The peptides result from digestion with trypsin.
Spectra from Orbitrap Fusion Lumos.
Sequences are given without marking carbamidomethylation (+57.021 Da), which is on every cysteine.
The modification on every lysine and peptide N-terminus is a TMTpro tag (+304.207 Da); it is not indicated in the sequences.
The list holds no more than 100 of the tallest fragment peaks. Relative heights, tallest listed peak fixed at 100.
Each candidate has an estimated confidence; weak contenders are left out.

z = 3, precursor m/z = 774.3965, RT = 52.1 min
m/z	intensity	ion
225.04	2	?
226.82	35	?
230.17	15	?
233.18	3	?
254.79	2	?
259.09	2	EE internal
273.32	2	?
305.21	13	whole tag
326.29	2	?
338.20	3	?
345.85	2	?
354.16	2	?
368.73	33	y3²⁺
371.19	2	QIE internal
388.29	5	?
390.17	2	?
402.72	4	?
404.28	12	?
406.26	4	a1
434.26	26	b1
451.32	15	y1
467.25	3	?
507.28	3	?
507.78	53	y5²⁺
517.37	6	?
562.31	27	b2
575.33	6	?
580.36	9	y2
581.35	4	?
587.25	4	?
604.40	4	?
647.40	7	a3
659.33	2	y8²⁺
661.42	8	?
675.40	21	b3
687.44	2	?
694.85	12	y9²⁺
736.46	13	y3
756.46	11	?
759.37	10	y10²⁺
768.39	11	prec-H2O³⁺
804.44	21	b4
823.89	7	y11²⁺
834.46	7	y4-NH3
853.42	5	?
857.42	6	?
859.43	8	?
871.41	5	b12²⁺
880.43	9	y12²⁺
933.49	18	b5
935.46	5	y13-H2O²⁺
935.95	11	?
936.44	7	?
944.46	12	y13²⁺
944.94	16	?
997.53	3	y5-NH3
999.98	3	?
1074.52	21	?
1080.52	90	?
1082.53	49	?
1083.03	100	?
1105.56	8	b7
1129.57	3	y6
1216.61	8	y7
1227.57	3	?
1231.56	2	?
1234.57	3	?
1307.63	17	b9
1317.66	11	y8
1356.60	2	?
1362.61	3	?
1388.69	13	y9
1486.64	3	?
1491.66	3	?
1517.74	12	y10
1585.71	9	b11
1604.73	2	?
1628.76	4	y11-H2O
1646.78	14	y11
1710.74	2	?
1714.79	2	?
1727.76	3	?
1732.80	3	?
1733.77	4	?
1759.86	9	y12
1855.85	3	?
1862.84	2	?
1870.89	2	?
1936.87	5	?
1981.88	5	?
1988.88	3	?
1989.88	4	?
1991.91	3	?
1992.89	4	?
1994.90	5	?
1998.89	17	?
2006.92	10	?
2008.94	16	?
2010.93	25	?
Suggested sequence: Q[Deamidated]QIEEATSDYDREK 99%
Mods: deamidation on Q1; Formula: C86[13C]14H159N21[15N]4O37; Calculated monoisotopic mass: 2320.1680 Da; Precursor error: -0.1 ppm; Intensity explained: 43%; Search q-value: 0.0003